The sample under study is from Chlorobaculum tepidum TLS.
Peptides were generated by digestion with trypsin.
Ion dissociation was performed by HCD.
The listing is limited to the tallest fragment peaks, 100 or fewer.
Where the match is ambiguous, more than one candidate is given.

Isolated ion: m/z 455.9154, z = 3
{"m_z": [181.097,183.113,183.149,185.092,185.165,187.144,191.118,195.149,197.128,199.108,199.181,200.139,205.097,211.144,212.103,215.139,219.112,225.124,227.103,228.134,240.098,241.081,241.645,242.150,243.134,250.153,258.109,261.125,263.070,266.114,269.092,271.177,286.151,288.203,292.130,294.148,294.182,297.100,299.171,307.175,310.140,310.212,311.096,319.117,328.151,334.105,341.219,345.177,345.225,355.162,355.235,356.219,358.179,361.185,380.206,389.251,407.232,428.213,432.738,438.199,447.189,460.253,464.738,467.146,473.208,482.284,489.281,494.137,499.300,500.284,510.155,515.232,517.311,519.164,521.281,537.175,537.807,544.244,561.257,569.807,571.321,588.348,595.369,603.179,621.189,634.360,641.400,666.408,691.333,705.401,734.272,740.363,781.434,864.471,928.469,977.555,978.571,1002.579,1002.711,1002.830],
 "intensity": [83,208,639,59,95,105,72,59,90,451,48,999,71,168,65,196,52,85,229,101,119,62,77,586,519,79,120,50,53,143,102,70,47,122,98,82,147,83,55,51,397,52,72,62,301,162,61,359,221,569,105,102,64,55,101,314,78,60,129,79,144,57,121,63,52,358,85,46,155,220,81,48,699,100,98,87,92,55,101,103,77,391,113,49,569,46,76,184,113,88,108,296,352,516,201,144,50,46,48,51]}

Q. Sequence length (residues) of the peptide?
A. Residues: 12.

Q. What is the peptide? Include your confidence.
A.
1) NIPIM(ox)DAIHGLR	near certain, 99%

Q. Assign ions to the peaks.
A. 200.139 -> a2, 228.134 -> b2, 241.645 -> y4++, 271.177 -> y2-NH3, 288.203 -> y2, 307.175 -> b3-H2O, 345.225 -> y3, 380.206 -> y10+++, 432.738 -> y8-CH4SO++, 464.738 -> y8++, 482.284 -> y4, 489.281 -> y9-CH4SO++, 521.281 -> y9++, 537.807 -> y10-CH4SO++, 569.807 -> y10++, 595.369 -> y5, 666.408 -> y6, 781.434 -> y7, 864.471 -> y8-CH4SO, 928.469 -> y8, 977.555 -> y9-CH4SO